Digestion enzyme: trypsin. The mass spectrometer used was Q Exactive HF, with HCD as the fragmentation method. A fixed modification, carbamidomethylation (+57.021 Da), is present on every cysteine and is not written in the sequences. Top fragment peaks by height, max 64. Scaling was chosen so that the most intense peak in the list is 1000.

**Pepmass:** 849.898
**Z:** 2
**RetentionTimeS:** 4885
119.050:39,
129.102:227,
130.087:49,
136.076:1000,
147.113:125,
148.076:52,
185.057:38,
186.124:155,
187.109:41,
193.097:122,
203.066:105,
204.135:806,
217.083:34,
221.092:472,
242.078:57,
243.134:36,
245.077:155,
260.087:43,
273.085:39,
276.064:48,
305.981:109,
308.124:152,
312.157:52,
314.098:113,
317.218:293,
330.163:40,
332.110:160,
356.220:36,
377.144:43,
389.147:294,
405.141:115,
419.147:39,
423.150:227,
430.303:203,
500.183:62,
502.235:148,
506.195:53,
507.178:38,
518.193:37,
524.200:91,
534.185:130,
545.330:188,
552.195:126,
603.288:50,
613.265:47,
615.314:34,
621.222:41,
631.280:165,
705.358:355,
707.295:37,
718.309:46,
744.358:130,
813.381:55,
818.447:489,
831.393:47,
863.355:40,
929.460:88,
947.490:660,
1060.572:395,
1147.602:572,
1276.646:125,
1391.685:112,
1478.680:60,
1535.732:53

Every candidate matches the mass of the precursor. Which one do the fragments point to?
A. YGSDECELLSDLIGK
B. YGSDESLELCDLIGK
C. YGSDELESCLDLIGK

Option B.

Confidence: 99%
Fragment assignments: [(129.102, "y1-H2O"), (130.087, "y1-NH3"), (136.076, "Y immonium"), (147.113, "y1"), (185.057, "internal SD-H2O"), (186.124, "y2-H2O"), (187.109, "y2-NH3"), (193.097, "a2"), (203.066, "internal SD"), (204.135, "y2"), (217.083, "internal ES"), (221.092, "b2"), (242.078, "internal GSD-H2O"), (243.134, "internal LE"), (245.077, "internal DE"), (260.087, "internal GSD"), (276.064, "internal CD"), (308.124, "b3"), (314.098, "internal SDE-H2O"), (317.218, "y3"), (332.110, "internal SDE"), (356.220, "internal LEL"), (389.147, "internal LCD"), (405.141, "b4-H2O"), (423.150, "b4"), (430.303, "y4"), (502.235, "internal LCDL"), (518.193, "internal ELCD"), (524.200, "a5"), (534.185, "b5-H2O"), (545.330, "y5"), (552.195, "b5"), (621.222, "b6-H2O"), (705.358, "y6"), (818.447, "y7"), (947.490, "y8"), (1060.572, "y9"), (1147.602, "y10"), (1276.646, "y11"), (1391.685, "y12"), (1535.732, "y14")]